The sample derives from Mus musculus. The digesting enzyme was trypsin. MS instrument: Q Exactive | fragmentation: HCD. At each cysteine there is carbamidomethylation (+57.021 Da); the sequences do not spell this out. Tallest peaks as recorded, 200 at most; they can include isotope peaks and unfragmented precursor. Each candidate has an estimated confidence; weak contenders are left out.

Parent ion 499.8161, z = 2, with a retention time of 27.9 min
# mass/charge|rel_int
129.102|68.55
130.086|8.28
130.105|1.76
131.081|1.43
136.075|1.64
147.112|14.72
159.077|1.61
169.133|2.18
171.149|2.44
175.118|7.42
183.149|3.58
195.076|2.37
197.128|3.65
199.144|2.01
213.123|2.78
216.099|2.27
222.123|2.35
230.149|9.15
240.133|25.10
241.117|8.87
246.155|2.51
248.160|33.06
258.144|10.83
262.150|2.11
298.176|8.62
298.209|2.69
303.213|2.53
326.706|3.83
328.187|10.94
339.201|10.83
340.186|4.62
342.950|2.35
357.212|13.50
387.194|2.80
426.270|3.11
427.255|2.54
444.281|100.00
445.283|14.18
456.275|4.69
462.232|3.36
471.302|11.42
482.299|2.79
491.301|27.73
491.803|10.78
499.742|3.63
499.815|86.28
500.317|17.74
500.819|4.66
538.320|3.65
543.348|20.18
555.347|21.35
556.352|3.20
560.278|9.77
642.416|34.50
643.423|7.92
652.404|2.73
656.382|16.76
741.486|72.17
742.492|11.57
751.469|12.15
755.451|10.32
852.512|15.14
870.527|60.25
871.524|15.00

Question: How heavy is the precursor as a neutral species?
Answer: 997.618 Da, i.e. (m/z − 1.00728) × 2.

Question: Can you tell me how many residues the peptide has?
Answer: The peptide is 9 residues long.

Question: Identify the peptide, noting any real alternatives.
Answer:
- KEVVVPVTK, 99%

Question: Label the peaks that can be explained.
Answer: 129.102 is y1-H2O, 130.086 is y1-NH3, 130.105 is y1-H2O M+1, 147.112 is y1, 169.133 is int. VP-CO, 171.149 is int. VV-CO, 197.128 is int. VP, 199.144 is int. VV, 230.149 is a2, 240.133 is b2-H2O, 241.117 is b2-NH3, 248.160 is y2, 258.144 is b2, 298.176 is int. PVT, 298.209 is int. VVV, 326.706 is b6++, 328.187 is int. EVV, 339.201 is b3-H2O, 340.186 is b3-NH3, 357.212 is b3, 426.270 is y4-H2O, 427.255 is y4-NH3, 444.281 is y4, 445.283 is y4 M+1, 456.275 is b4, 491.301 is p-NH3++, 491.803 is p-NH3++ M+1, 499.815 is p++, 500.317 is p++ M+1, 500.819 is p++ M+2, 538.320 is b5-NH3, 543.348 is y5, 555.347 is b5, 556.352 is b5 M+1, 642.416 is y6, 643.423 is y6 M+1, 652.404 is b6, 741.486 is y7, 742.492 is y7 M+1, 751.469 is b7, 852.512 is b8, 870.527 is y8, 871.524 is y8 M+1

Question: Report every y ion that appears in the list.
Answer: y1, y2, y4, y5, y6, y7 and y8.

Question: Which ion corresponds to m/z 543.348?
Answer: The m/z 543.348 peak is y5, meaning the last 5 residues (VPVTK), charge 1+.

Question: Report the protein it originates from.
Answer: Echinoderm microtubule-associated protein-like 1 (Eml1, Q05BC3), residues 119 to 127.

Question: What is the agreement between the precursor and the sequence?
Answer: Calculation gives m/z 499.8159, hence an error of +0.5 ppm.